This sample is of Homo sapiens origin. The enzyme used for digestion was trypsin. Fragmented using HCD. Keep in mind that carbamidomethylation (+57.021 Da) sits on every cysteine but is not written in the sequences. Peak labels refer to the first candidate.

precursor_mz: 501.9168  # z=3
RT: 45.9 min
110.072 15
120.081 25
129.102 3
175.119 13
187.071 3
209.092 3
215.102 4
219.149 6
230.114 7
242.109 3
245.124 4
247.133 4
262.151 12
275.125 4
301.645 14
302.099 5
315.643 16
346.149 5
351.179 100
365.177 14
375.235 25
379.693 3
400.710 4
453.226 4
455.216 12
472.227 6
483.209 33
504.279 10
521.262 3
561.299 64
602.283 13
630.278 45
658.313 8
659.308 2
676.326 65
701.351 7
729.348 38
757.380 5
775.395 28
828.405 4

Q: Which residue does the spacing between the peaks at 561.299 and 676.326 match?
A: It works out to 115.027, which fits aspartate (D) (residue mass 115.027).

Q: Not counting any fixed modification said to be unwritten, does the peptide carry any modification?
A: Yes, the peptide bears cyclisation to pyroglutamate on the N-terminus.

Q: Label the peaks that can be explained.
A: y6 (676.326); y5 (561.299); b5 (630.278); b6 (729.348); b4 (483.209); y7 (775.395); imm. F (120.081); y3 (375.235); b5(2+) (315.643); imm. H (110.072); b6(2+) (365.177); y1 (175.119); a5 (602.283); a4 (455.216); y2 (262.151); y4 (504.279); y6-H2O (658.313); a6 (701.351); b8(2+) (472.227); y7-H2O (757.380); b3 (346.149); int. DGE (302.099); int. VD (215.102); y2-NH3 (245.124); int. HH (275.125); int. GE (187.071); b2 (209.092); int. HHFV (521.262); b4(2+) (242.109)

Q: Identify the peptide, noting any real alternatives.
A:
#1 (pyro)-QPHHFVVDGELSR (0.99)

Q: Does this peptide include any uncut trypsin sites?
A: None.

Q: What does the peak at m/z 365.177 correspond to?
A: What appears at m/z 365.177 is b6(2+), namely the first 6 residues (QPHHFV), charge 2+.